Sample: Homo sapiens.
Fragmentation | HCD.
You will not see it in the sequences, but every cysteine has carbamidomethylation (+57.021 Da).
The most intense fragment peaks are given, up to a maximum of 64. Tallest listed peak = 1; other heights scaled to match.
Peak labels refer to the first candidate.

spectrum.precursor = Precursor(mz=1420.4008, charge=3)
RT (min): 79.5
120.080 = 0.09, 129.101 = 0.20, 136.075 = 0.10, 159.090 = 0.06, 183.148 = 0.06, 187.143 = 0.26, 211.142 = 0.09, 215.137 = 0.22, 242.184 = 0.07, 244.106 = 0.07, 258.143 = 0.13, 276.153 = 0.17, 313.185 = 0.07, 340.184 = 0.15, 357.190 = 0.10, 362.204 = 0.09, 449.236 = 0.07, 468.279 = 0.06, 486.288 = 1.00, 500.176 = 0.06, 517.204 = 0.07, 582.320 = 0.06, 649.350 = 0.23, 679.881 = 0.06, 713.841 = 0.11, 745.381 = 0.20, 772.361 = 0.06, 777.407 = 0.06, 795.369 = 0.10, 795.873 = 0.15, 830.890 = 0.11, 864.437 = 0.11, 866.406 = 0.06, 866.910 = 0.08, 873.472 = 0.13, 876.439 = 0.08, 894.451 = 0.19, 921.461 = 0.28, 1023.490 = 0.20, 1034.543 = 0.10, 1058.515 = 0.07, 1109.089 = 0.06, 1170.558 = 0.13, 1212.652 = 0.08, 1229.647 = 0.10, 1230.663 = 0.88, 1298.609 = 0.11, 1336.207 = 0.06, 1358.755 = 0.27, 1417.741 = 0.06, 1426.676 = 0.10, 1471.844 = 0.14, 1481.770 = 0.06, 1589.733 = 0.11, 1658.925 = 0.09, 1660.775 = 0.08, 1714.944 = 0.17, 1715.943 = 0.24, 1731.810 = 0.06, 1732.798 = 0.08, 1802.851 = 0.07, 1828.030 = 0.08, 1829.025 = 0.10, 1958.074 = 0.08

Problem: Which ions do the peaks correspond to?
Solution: 120.080 is Imm-F, 129.101 is y1-H2O, 136.075 is Imm-Y, 159.090 is Imm-W, 183.148 is internal-PL-CO, 187.143 is a2, 211.142 is internal-PL, 215.137 is b2, 242.184 is internal-LK, 244.106 is internal-GW, 258.143 is y2-H2O, 276.153 is y2, 313.185 is internal-ALQ, 340.184 is internal-PLE, 357.190 is internal-IGW, 362.204 is b3, 449.236 is b4, 468.279 is y4-H2O, 486.288 is y4, 582.320 is internal-PVIGSQ, 649.350 is y5, 679.881 is y12^2+, 713.841 is b12^2+, 777.407 is y6, 795.369 is b13^2+, 795.873 is b13^2+ isotope, 830.890 is b14^2+, 864.437 is y7, 866.406 is b15^2+, 866.910 is b15^2+ isotope, 876.439 is b8-H2O, 894.451 is b8, 921.461 is y8, 1023.490 is b9, 1034.543 is y9, 1170.558 is b10, 1212.652 is y11-H2O, 1230.663 is y11, 1298.609 is b11, 1358.755 is y12, 1426.676 is b12, 1471.844 is y13, 1589.733 is b13, 1660.775 is b14, 1714.944 is y15, 1715.943 is y15 isotope, 1731.810 is b15, 1732.798 is b15 isotope, 1802.851 is b16, 1828.030 is y16, 1829.025 is y16 isotope

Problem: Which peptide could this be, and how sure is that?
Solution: TLFSSTKEEFQQYAAALQAGMEIGWLKPVIGSQYPLEK
Est. probability: 0.99

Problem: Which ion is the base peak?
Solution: For m/z 486.288, the assignment is y4: the last 4 residues (PLEK), charge 1+.